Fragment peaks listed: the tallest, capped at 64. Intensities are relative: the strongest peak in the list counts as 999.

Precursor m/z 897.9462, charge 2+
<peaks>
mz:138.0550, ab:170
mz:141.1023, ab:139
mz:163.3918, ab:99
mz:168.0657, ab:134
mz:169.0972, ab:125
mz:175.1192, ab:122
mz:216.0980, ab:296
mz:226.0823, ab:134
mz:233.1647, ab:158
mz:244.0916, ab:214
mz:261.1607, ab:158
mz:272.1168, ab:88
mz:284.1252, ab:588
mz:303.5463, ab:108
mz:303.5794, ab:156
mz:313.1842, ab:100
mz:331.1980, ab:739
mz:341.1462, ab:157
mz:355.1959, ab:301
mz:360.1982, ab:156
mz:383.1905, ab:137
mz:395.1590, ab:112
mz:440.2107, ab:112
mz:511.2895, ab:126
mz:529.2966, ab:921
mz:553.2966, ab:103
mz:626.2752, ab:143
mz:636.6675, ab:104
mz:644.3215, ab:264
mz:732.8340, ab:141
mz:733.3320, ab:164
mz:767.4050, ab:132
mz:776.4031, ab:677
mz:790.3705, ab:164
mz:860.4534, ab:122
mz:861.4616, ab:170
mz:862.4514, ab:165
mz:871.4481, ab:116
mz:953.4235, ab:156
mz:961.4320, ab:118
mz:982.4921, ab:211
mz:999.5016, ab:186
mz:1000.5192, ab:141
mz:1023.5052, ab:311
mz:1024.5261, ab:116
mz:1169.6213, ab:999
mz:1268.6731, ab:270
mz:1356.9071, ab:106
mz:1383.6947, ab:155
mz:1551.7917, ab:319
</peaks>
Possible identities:
1. NEPADVGLQNLDPTPSK 0.99
Elemental formula: C76H123N21O29
Monoisotopic mass: 1793.8796 Da
Bond coverage: 10 of 16
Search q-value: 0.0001
Source protein: Solute carrier family 37 member 4 (SLC37A4, A0A3Q1LIP1)
Identified fragments:
<peaks>
mz:138.0550, ab:170, assignment:n/a
mz:141.1023, ab:139, assignment:internal PA-CO
mz:163.3918, ab:99, assignment:n/a
mz:168.0657, ab:134, assignment:n/a
mz:169.0972, ab:125, assignment:internal PA
mz:175.1192, ab:122, assignment:n/a
mz:216.0980, ab:296, assignment:a_2
mz:226.0823, ab:134, assignment:b_2-H2O
mz:233.1647, ab:158, assignment:n/a
mz:244.0916, ab:214, assignment:b_2
mz:261.1607, ab:158, assignment:n/a
mz:272.1168, ab:88, assignment:n/a
mz:284.1252, ab:588, assignment:internal PAD
mz:303.5463, ab:108, assignment:n/a
mz:303.5794, ab:156, assignment:n/a
mz:313.1842, ab:100, assignment:y_3-H2O
mz:331.1980, ab:739, assignment:y_3
mz:341.1462, ab:157, assignment:b_3
mz:355.1959, ab:301, assignment:n/a
mz:360.1982, ab:156, assignment:n/a
mz:383.1905, ab:137, assignment:internal PADV
mz:395.1590, ab:112, assignment:b_4-NH3
mz:440.2107, ab:112, assignment:internal NLDP
mz:511.2895, ab:126, assignment:y_5-H2O
mz:529.2966, ab:921, assignment:y_5
mz:553.2966, ab:103, assignment:internal PADVGL
mz:626.2752, ab:143, assignment:b_6
mz:636.6675, ab:104, assignment:n/a
mz:644.3215, ab:264, assignment:y_6
mz:732.8340, ab:141, assignment:n/a
mz:733.3320, ab:164, assignment:n/a
mz:767.4050, ab:132, assignment:y_15-H2O^2
mz:776.4031, ab:677, assignment:y_15^2
mz:790.3705, ab:164, assignment:n/a
mz:860.4534, ab:122, assignment:n/a
mz:861.4616, ab:170, assignment:n/a
mz:862.4514, ab:165, assignment:n/a
mz:871.4481, ab:116, assignment:y_8
mz:953.4235, ab:156, assignment:n/a
mz:961.4320, ab:118, assignment:n/a
mz:982.4921, ab:211, assignment:y_9-NH3
mz:999.5016, ab:186, assignment:y_9
mz:1000.5192, ab:141, assignment:n/a
mz:1023.5052, ab:311, assignment:n/a
mz:1024.5261, ab:116, assignment:n/a
mz:1169.6213, ab:999, assignment:y_11
mz:1268.6731, ab:270, assignment:y_12
mz:1356.9071, ab:106, assignment:n/a
mz:1383.6947, ab:155, assignment:y_13
mz:1551.7917, ab:319, assignment:y_15
</peaks>

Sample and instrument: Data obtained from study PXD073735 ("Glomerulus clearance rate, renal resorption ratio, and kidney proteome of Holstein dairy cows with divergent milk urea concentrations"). This one is from Bos taurus. The sample: strain: German Holstein; material: kidney cortex and medulla; medium: total mixed ration, 15% crude protein. Proteolysis: trypsin. The mass spectrometer used for acquisition was Q Exactive HF.